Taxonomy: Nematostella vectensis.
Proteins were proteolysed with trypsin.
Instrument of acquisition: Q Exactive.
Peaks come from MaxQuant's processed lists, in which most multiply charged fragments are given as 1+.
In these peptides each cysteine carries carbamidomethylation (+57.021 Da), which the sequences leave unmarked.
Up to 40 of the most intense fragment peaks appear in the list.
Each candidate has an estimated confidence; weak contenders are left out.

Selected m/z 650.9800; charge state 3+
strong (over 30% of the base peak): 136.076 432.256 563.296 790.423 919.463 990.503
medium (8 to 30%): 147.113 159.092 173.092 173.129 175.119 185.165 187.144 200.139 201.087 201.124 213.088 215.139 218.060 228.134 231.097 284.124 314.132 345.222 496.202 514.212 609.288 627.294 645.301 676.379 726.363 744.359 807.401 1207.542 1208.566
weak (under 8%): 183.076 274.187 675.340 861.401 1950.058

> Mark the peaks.
y(1): 175.119
y(2): 274.187
y(3): 345.222
y(4): 432.256
y(5): 563.296
y(6): 676.379
y(7): 790.423
y(8): 919.463
y(9): 990.503
y(11): 1207.542
b(2): 201.087
b(6): 645.301
b(2)-H2O: 183.076
b(3)-H2O: 284.124
b(5)-H2O: 514.212
b(6)-H2O: 627.294
b(7)-H2O: 726.363
a(2): 173.092
internal-TL-CO: 187.144
internal-NL-CO: 200.139
internal-TE-H2O: 213.088
internal-TL: 215.139
internal-GC: 218.060
internal-NL: 228.134
internal-TE: 231.097

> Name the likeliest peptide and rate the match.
{"EATETLVGCAENLMSAVR": "secure, 99%"}

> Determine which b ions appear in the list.
b2 and b6.

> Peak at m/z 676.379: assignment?
The m/z 676.379 peak is y(6), meaning the last 6 residues (LMSAVR), charge 1+.